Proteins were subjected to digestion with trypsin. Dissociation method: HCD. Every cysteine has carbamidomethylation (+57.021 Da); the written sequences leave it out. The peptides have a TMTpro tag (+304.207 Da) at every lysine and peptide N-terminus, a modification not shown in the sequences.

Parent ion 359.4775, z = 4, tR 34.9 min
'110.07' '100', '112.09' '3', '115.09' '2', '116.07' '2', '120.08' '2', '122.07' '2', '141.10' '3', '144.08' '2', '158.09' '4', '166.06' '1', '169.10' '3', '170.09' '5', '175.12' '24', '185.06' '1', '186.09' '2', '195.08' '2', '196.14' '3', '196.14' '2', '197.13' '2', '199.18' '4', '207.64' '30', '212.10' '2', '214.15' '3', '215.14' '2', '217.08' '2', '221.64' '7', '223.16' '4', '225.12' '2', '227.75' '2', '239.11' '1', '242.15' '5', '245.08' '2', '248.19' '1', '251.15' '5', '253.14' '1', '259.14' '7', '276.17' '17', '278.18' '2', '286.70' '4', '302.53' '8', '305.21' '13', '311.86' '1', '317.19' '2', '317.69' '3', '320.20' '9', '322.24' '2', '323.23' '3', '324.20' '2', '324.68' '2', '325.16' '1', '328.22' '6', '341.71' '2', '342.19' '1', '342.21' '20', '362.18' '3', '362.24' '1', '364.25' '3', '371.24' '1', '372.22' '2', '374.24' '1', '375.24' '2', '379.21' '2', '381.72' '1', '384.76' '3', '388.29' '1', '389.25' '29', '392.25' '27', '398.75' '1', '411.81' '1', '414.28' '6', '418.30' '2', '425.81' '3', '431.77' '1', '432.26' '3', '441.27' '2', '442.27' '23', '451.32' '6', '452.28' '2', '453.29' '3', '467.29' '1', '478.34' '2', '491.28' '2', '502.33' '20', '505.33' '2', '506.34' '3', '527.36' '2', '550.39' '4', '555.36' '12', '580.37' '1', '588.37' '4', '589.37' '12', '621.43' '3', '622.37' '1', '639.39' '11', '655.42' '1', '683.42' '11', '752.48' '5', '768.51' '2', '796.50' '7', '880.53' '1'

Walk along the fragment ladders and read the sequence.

At charge 4+, a precursor m/z of 359.4775 gives a neutral mass of 1433.881 Da.

y ladder as read from the C-terminus, with water plus a proton (19.018) as the base:
y1 175.12: +156.10 = R
y2 276.17: +101.05 = T
y3 389.25: +113.08 = L/I
y4 502.33: +113.08 = L/I
y5 639.39: +137.06 = H
y6 752.48: +113.09 = L/I
y7 880.53: +128.05 = Q
Intact peptide (MH+) less the final y ion: 554.36 = possibly H + L/I, after taking off the terminal +304.21

b series | from N-terminus | start H+ (1.007):
b1 442.27: +441.26 = H with the terminal +304.21
b2 555.36: +113.09 = L/I
b3 683.42: +128.06 = Q
b4 796.50: +113.08 = L/I

The peptide assignment is HLQIHLITR, for which the calculated mass is 1433.879 Da. The masses do not tell L from I, so that choice is not read from the ladders.

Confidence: 99%
Peak annotations: 110.07 is immonium H, 389.25 is y3, 175.12 is y1, 442.27 is b1, 502.33 is y4, 342.21 is b3++, 276.17 is y2, 305.21 is tag ion, 555.36 is b2, 639.39 is y5, 683.42 is b3, 320.20 is y5++, 221.64 is b1++, 259.14 is y2-NH3, 796.50 is b4, 414.28 is a1, 251.15 is internal IH, 752.48 is y6, 242.15 is internal LQ, 223.16 is internal IH-CO, 158.09 is y1-NH3, 432.26 is y7-NH3++, 214.15 is internal LQ-CO, 112.09 is immonium R-NH3, 215.14 is internal IT, 197.13 is internal IT-H2O, 768.51 is a4, 372.22 is y3-NH3, 527.36 is a2, 278.18 is b2++, 379.21 is internal QIH, 398.75 is b4++, 311.86 is b5+++, 467.29 is b5++, 880.53 is y7, 431.77 is y7-H2O++, 655.42 is a3, 371.24 is y3-H2O, 580.37 is b7++, 622.37 is y5-NH3